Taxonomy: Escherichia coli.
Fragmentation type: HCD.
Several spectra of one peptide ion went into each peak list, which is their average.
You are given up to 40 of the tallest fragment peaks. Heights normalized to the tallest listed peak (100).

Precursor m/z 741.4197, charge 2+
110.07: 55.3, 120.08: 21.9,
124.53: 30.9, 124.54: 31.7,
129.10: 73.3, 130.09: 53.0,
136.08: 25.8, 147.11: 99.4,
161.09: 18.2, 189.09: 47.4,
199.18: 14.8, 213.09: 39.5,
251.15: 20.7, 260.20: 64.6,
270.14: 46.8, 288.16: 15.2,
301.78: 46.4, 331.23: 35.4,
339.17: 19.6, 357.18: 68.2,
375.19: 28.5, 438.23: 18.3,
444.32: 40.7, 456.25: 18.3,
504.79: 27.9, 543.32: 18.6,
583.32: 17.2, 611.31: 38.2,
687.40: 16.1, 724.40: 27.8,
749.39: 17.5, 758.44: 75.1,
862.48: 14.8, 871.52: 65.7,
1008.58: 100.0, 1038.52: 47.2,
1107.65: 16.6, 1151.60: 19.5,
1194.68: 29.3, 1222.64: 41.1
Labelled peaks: {"y1 +K": 147.11, "y2 +L": 260.20, "y3 +A": 331.23, "y4 +L": 444.32, "y6 +QD": 687.40, "y7 +A": 758.44, "y8 +L": 871.52, "y9 +H": 1008.58, "y9^2": 504.79, "y10 +V": 1107.65, "y11 +S": 1194.68, "b2 +TS": 189.09, "b3 +V": 288.16, "b4 +S": 375.19, "b6 +VH": 611.31, "b7 +L": 724.40, "b10 +AQD": 1038.52, "b11 +L": 1151.60, "b12 +A": 1222.64, "y1-H2O": 129.10, "y1-NH3": 130.09, "b3-H2O": 270.14, "b4-H2O": 357.18, "b5-H2O": 456.25, "a2": 161.09, "a6": 583.32, "HL internal": 251.15, "imm H": 110.07}
Assignment: TSVSVHLAQDLALK
Probability correct: 99%
PTMs: none
Elemental formula: C65H112N18O21
Theoretical neutral mass: 1480.8249 Da
Matched intensity: 80%
Bond coverage: 11 of 13
Organism: Escherichia coli